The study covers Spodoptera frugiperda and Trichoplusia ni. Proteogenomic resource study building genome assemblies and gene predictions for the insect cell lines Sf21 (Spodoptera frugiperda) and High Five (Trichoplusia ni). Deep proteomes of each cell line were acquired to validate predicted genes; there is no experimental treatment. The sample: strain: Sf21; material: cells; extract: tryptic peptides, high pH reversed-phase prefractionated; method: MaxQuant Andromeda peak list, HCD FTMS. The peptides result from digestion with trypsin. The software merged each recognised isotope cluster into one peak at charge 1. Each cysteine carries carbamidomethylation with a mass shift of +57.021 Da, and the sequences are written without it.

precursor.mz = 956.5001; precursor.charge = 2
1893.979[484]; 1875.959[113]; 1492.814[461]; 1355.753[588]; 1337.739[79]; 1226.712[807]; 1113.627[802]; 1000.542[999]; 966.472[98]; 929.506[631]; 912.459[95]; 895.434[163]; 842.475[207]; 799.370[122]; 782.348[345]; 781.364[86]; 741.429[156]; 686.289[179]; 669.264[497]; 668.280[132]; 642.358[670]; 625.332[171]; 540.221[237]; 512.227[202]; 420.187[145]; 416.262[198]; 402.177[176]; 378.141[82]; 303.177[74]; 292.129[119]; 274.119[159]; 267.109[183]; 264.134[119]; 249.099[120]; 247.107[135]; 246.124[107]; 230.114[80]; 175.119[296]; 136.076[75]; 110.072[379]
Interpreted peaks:
175.119: y1
303.177: y2
416.262: y3
642.358: y5
741.429: y6
842.475: y7
929.506: y8
1000.542: y9
1113.627: y10
1226.712: y11
1355.753: y12
1492.814: y13
292.129: b2
420.187: b3
686.289: b5
799.370: b6
912.459: b7
625.332: y5-NH3
1337.739: y12-H2O
274.119: b2-H2O
402.177: b3-H2O
540.221: b4-NH3
668.280: b5-H2O
669.264: b5-NH3
781.364: b6-H2O
782.348: b6-NH3
895.434: b7-NH3
966.472: b8-NH3
264.134: a2
249.099: internal HE-H2O
267.109: internal HE
110.072: Imm-H
136.076: Imm-Y
Match: QYQHELLASTVPEIQR
Probability: 99%
Modified residues: none; Chemical formula: C84H134N24O27; Calculated mass: 1910.9850 Da; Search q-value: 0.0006; Order taken from the database: Q1-Y2, P12-E13